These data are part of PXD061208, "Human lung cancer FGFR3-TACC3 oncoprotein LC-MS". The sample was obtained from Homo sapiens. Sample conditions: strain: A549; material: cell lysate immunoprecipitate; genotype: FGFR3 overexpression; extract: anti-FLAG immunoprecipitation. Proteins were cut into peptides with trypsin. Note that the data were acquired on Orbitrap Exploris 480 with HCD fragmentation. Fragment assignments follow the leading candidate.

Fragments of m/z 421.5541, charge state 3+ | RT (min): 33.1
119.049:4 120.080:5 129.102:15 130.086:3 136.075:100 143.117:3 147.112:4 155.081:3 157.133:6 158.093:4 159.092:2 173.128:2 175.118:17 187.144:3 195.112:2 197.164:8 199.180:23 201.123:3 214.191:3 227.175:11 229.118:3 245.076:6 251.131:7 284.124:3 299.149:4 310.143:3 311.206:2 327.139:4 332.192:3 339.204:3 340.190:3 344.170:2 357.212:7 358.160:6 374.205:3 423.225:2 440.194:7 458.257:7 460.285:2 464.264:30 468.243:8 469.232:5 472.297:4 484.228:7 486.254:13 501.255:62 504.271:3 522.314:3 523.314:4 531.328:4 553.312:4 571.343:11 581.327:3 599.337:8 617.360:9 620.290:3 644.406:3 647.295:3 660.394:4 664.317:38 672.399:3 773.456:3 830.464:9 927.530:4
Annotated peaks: imm. Y = 136.075 | y1-17 = 158.093 | imm. W = 159.092 | y1 = 175.118 | internal LD-28 = 201.123 | a2 = 214.191 | internal LD = 229.118 | internal DE = 245.076 | y4^2+ = 251.131 | b3-18 = 339.204 | y2-17 = 344.170 | b3 = 357.212 | internal LDE = 358.160 | a4 = 458.257 | b4-18 = 468.243 | b4-17 = 469.232 | y4-17 = 484.228 | b4 = 486.254 | y4 = 501.255 | a5 = 571.343 | b5-18 = 581.327 | b5 = 599.337 | y5-17 = 647.295 | y5 = 664.317
Interpretation: KLDELYGT[Dehydrated]WR
Certainty: 90%
Could also be: nothing close
Formula: C59H87N15O16 | Calculated monoisotopic mass: 1261.6455 Da | Precursor mass error: -4.0 ppm | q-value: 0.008 | Protein: Large ribosomal subunit protein uL4 (RPL4, P36578) | Position in protein: 259-268 | Taxon: Homo sapiens | Observed mass: 1261.640 Da | Order taken from the database: K1-D3, G7-W9